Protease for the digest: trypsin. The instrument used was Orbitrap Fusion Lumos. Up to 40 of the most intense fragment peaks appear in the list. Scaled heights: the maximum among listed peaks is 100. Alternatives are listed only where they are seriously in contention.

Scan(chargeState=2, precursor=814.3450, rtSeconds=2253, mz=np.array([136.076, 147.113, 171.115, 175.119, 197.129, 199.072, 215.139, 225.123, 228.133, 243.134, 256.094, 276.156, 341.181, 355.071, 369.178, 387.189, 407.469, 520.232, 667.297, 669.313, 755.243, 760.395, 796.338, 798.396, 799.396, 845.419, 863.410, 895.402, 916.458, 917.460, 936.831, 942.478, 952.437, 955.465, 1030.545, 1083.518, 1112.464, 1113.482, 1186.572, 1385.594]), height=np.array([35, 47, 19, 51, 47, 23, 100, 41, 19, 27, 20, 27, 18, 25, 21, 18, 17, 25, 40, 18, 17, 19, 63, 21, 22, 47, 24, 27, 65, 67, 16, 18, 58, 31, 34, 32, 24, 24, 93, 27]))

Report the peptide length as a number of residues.
Length: 14 residues.

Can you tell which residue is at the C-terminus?
It is lysine (K).

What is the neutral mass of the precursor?
Result 1626.675 Da; calc: (m/z − 1.00728) × 2.

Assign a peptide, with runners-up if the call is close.
ELGSEC[+57.0215]GVEFDEEK (near certain)

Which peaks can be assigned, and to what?
147.113 -> y1, 215.139 -> a2, 225.123 -> b2-H2O, 243.134 -> b2, 276.156 -> y2, 369.178 -> b4-H2O, 387.189 -> b4, 520.232 -> y4, 667.297 -> y5, 796.338 -> y6, 895.402 -> y7, 952.437 -> y8, 1112.464 -> y9

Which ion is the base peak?
The m/z 215.139 peak is a2, meaning the first 2 residues (EL), charge 1+, minus CO.

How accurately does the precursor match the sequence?
The deviation from the calculated m/z of 814.3432 is +2.2 ppm.